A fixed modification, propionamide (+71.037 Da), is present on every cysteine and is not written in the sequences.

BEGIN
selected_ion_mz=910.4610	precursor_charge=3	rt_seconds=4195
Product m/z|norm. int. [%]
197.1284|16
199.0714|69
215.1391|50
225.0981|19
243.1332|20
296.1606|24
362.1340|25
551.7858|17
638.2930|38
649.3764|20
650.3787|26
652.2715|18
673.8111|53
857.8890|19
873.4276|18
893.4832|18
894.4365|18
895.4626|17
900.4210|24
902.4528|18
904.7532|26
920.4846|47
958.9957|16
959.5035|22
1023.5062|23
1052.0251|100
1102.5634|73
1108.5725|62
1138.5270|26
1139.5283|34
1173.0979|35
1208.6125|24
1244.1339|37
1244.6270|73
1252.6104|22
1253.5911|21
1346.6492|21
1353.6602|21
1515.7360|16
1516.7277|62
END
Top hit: EIAAELGEQNQELIRDPFGHHVAR (very likely, 90%)
Modifications: none | Explained intensity: 42% | Bonds covered: 8 of 23 | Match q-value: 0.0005 | Species: Homo sapiens | Precursor neutral mass: 2728.361 Da | Residues the ladder does not order: E1-I2, Q9-D16, P17-R24
Peak identities: 920.48 -> y8; 959.00 -> y16++; 1023.51 -> y17++; 1052.03 -> y18++; 1108.57 -> y19++; 1173.10 -> y20++; 1208.61 -> y21++; 1244.13 -> y22++; 243.13 -> b2; 296.16 -> b3-H2O; 215.14 -> a2; 959.50 -> y16++ isotope; 1244.63 -> y22++ isotope

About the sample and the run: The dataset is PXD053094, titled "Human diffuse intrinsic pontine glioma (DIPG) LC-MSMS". The sample was obtained from Homo sapiens. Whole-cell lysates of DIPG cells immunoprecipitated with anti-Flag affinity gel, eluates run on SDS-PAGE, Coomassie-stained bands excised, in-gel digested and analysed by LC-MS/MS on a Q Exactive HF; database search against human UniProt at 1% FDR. Proteins were proteolysed with trypsin. Peptides were fragmented with HCD and the spectra were recorded on Q Exactive HF.